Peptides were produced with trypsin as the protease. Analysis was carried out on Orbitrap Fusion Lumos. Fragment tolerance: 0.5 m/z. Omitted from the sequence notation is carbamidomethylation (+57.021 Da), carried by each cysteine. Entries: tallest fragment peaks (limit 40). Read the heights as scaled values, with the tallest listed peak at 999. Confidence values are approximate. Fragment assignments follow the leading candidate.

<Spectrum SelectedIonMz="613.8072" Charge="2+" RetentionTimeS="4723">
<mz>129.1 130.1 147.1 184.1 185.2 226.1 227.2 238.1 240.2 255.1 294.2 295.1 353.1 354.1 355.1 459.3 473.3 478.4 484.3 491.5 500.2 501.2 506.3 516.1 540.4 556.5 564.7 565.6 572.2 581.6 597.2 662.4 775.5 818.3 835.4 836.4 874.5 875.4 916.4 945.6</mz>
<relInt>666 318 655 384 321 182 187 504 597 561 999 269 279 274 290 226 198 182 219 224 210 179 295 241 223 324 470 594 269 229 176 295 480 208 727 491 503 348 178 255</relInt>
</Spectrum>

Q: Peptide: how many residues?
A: 10 residues.

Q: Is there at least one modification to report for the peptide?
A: Yes, the peptide has phosphorylation on S1.

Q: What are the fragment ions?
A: y1 +K = 147.1; y2 +F = 294.2; y4 +PD = 506.3; y5 +R = 662.4; y6 +I = 775.5; y7 +V = 874.5; y8 +A = 945.6; y8^2+ = 473.3; b3 +S[Phospho]NA = 353.1; b7 = 818.3; y1-H2O = 129.1; b2-H3PO4 = 184.1; b3-H3PO4 = 255.1; b8-H3PO4 = 835.4; b8-NH3 = 916.4; precursor-H3PO4^2+ = 564.7; b8-H3PO4 isotope = 836.4; y7 isotope = 875.4

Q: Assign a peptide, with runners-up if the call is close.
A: S[Phospho]NAVIRPDFK
Est. probability: 99%
Alternatives: none close

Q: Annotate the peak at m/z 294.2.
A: The ion observed at m/z 294.2 is y2. It represents the last 2 residues (FK), charge 1+.

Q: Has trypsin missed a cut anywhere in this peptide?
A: No.

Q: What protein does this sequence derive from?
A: Vesicular-fusion protein SEC18 (SEC18, P18759), residues 226 to 235.